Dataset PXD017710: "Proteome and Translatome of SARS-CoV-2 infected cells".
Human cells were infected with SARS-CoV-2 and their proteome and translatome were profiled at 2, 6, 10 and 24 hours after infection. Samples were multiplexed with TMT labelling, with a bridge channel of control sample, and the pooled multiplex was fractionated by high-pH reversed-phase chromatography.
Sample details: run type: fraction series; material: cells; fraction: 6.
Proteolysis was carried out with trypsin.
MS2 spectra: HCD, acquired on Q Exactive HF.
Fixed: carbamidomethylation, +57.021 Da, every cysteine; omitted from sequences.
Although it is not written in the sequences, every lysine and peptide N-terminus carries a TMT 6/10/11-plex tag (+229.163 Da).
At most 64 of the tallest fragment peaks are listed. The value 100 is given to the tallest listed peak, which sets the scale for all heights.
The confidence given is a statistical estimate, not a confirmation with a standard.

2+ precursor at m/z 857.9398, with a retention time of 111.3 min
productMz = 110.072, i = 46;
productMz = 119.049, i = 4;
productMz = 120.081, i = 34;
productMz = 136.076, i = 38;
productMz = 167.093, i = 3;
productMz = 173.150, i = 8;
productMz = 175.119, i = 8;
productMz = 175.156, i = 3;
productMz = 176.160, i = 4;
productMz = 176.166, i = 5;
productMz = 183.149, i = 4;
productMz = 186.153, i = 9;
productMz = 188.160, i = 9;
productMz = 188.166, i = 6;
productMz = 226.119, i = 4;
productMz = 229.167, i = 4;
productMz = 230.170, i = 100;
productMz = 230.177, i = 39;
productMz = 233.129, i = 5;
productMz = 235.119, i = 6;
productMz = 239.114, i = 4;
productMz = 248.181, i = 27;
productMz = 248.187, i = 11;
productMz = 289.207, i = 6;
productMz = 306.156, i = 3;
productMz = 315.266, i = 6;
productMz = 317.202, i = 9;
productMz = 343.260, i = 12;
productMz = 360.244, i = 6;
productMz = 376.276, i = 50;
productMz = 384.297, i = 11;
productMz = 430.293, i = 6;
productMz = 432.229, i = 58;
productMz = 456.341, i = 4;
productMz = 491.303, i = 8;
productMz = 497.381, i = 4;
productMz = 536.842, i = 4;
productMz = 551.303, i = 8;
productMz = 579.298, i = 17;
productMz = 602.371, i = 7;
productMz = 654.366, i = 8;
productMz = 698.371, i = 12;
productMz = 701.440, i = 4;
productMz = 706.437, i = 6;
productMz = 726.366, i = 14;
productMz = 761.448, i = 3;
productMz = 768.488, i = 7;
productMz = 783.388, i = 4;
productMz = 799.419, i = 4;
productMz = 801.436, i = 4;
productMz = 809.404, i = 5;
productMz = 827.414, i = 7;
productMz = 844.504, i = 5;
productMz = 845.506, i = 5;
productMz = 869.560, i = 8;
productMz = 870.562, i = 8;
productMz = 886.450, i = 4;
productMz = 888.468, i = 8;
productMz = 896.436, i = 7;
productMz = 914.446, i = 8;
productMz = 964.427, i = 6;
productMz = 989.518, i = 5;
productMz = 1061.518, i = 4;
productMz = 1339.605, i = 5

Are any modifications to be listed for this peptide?
No, none.

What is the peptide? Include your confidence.
* SDFFTSFYDK (99%)

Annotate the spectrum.
intact tag	230.17
b2	432.23
y1	376.28
Y immonium	136.08
F immonium	120.08
b3	579.30
b4	726.37
a4	698.37
b1	317.20
a3	551.30
y2	491.30
y5	888.47
y3	654.37
b6	914.45
b5	827.41
b6-H2O	896.44
a1	289.21
b9	1339.61
b5-H2O	809.40
y6	989.52
y4	801.44
b7	1061.52
a6	886.45
a5	799.42